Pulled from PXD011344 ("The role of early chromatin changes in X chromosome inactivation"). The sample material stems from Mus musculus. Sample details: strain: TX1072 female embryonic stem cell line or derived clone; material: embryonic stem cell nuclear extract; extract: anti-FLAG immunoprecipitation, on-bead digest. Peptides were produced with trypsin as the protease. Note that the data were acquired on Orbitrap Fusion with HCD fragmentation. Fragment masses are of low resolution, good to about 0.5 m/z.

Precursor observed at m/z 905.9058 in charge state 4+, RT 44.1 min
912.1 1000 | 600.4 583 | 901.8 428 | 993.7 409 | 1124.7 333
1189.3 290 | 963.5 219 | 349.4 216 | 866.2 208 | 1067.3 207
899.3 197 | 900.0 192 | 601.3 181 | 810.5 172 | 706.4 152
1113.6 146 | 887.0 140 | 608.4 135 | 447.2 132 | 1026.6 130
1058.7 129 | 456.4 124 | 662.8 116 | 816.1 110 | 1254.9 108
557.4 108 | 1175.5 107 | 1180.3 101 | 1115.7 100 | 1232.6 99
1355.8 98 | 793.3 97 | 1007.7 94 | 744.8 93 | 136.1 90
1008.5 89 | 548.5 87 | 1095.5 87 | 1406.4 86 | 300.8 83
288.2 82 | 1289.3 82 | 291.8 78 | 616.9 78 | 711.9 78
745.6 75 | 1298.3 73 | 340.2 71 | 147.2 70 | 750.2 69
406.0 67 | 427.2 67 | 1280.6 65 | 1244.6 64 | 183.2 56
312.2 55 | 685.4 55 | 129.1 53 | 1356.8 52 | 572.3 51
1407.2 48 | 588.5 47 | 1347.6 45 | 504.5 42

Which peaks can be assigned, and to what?
136.1	Imm-Y
147.2	y_1
288.2	b_2
300.8	b_5^2
349.4	b_6^2
406.0	b_7^2
447.2	y_4
456.4	b_8^2
557.4	b_10^2
572.3	a_5
588.5	y_12^2
600.4	b_5
601.3	b_5 M+1
608.4	y_18^3
616.9	y_13^2
662.8	y_19^3
685.4	y_14^2
706.4	y_7
711.9	y_20^3
750.2	y_21^3
793.3	y_22^3
810.5	b_7
816.1	b_21^3
887.0	b_23^3
900.0	b_15^2
901.8	parent-H2O^4
912.1	y_18^2
963.5	y_10
993.7	y_19^2
1026.6	b_9
1067.3	y_20^2
1095.5	b_10-H2O
1113.6	b_10
1124.7	y_21^2
1175.5	y_12
1180.3	y_22-H2O^2
1189.3	y_22^2
1232.6	y_13
1244.6	b_11
1254.9	y_23^2
1289.3	y_24-H2O^2
1298.3	y_24^2
1355.8	y_25^2
1406.4	y_26^2

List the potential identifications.
* RMPSQPLTDSMEDFYPNKNHGPDSGIGSDNGEK: 99%

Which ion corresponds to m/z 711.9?
For m/z 711.9, the assignment is y_20^3: the last 20 residues (FYPNKNHGPDSGIGSDNGEK), charge 3+.

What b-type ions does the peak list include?
b2, b5, b6, b7, b8, b9, b10, b11, b15, b21 and b23.